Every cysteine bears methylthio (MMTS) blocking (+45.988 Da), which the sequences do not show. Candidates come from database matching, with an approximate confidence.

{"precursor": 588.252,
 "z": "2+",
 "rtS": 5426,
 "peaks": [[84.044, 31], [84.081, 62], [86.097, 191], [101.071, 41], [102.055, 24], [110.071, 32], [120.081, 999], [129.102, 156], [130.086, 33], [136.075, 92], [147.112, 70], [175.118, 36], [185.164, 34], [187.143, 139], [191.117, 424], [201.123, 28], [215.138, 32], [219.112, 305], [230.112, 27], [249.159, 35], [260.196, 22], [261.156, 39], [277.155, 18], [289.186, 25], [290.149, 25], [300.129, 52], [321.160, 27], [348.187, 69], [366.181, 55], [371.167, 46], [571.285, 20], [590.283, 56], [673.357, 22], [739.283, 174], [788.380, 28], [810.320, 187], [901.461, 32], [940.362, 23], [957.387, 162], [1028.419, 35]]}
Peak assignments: y1 +K = 147.112, y2 +N = 261.156, y3 +S = 348.187, y5 +NQ = 590.283, y6 +C = 739.283, y7 +A = 810.320, y8 +F = 957.387, y9 +A = 1028.419, b2 +FA = 219.112, b3 +F = 366.181, y1-18 = 129.102, y1-17 = 130.086, y8-17 = 940.362, a2 = 191.117, int. AFA = 290.149, immonium Q-17 = 84.044, immonium K-17 = 84.081, immonium Q = 101.071, immonium F = 120.081
Rank 1: FAFACNQSNK
ID confidence: 0.99
Lower-ranked matches: none
Modifications: only the fixed ones | Calculated monoisotopic mass: 1174.4899 Da | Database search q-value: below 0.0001 | Source protein: Replication factor C subunit 4 (RFC4, P40339) | Location: 140-149 | Species: Saccharomyces cerevisiae | Neutral mass: 1174.489 Da | Stretches of unproven order: N6-Q7

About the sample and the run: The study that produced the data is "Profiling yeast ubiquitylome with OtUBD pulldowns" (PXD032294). Sample from Saccharomyces cerevisiae. Experimental condition: material: whole cell lysate, affinity pulldown eluate; medium: YPD; time: mid-exponential phase. The proteins had been digested by trypsin. MS used: Q Exactive.